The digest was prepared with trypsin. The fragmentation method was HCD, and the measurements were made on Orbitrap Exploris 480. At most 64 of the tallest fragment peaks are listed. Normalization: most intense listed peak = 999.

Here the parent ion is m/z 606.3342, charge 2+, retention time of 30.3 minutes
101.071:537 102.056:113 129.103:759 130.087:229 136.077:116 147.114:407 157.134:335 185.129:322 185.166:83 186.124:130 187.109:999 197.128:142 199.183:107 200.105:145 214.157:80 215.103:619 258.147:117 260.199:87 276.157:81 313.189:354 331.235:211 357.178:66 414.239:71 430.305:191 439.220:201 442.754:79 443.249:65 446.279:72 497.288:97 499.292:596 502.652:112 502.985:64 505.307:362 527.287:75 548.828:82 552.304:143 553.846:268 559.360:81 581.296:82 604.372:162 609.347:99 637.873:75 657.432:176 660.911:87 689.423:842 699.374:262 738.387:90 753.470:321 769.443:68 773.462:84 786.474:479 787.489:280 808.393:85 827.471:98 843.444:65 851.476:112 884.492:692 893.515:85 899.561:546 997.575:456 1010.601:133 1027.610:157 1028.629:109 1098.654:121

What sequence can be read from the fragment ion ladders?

The precursor sits at m/z 606.3342 with charge 2+, so the neutral mass is 1210.654 Da.

The y series goes from the C-terminus, and its starting value is water plus a proton (19.018):
y1 147.114: +128.096 = K
y2 276.157: +129.043 = E
y3 439.220: +163.063 = Y
y4 552.304: +113.084 = L/I
y5 699.374: +147.070 = F
y6 827.471: +128.097 = K
y7 884.492: +57.021 = G
y8 997.575: +113.083 = L/I
Last y ion to MH+: 214.09 = a gap consistent with D + V

Stepping through the b ions from the N-terminus, beginning from a proton (1.007):
b2 215.103: +214.096 = a gap consistent with D + V
b 773.462: +558.359 = a stretch of undetermined residues
Subtract the last b ion from the whole peptide (MH+, less water): 420.19 = a stretch of undetermined residues

Together the steps give <gap 214.096>LGKFLYEK, with each open stretch written as its mass. L stands for leucine or isoleucine, which have the same mass.

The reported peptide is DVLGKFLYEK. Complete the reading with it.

DV accounts for the 214.096 gap (calc. 214.095).
Peptide mass: 1210.660 Da (calculated).

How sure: 0.90
Ions assigned: 102.056 (imm. E), 129.103 (y1-H2O), 130.087 (y1-NH3), 136.077 (imm. Y), 147.114 (y1), 187.109 (a2), 215.103 (b2), 258.147 (y2-H2O), 276.157 (y2), 414.239 (y6^2), 439.220 (y3), 442.754 (y7^2), 446.279 (int LGKF), 499.292 (y8^2), 548.828 (y9^2), 552.304 (y4), 699.374 (y5), 773.462 (b7), 827.471 (y6), 884.492 (y7), 997.575 (y8)